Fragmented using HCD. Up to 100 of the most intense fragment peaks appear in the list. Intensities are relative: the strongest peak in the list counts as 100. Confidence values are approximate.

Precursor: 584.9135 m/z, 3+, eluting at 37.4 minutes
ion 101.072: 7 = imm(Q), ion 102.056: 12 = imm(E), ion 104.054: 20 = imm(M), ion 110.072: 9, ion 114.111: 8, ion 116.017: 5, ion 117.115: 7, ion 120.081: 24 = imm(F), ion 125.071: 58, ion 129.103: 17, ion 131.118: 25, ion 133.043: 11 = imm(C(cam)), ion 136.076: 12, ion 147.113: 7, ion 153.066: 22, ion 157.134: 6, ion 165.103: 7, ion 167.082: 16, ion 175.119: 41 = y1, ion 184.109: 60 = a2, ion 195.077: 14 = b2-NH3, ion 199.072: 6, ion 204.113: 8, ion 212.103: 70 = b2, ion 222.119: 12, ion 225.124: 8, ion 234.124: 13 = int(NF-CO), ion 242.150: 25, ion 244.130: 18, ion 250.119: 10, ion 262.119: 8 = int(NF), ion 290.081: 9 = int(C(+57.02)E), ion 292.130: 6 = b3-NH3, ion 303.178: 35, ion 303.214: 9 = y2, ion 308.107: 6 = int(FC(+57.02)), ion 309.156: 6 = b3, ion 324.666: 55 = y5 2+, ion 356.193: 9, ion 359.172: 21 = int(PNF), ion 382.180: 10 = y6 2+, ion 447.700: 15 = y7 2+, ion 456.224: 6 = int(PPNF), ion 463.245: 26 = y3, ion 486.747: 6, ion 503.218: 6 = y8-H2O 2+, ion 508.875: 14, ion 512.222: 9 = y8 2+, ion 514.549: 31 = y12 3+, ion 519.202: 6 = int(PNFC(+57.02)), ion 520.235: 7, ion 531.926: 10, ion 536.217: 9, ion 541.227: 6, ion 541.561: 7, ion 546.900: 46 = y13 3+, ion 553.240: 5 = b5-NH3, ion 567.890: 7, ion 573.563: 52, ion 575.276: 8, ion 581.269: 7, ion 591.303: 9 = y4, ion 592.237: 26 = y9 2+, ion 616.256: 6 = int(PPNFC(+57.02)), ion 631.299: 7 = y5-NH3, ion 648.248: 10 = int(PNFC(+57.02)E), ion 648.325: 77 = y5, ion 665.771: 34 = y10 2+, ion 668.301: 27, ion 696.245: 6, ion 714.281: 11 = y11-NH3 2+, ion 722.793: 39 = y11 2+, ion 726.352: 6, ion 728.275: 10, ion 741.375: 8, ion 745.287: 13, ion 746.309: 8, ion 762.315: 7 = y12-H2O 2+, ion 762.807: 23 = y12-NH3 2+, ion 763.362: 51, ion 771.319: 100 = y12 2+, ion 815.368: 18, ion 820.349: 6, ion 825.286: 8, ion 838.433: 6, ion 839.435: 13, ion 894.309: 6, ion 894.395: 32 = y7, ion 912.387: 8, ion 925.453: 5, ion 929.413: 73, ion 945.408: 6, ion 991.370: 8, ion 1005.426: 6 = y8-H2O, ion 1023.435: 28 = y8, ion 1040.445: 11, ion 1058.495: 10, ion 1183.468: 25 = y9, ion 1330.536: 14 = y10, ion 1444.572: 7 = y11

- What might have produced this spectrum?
  NPPNFC(+57.02)EMDGQC(+57.02)KR
Confidence: high
Competing matches: none
Further peaks fit a co-eluting peptide: LQNFSYDQR (2+), giving 242.150 [b2] | 303.178 [y2] | 356.193 [b3] | 581.269 [y4] | 668.301 [y5] | 815.368 [y6] | 929.413 [y7]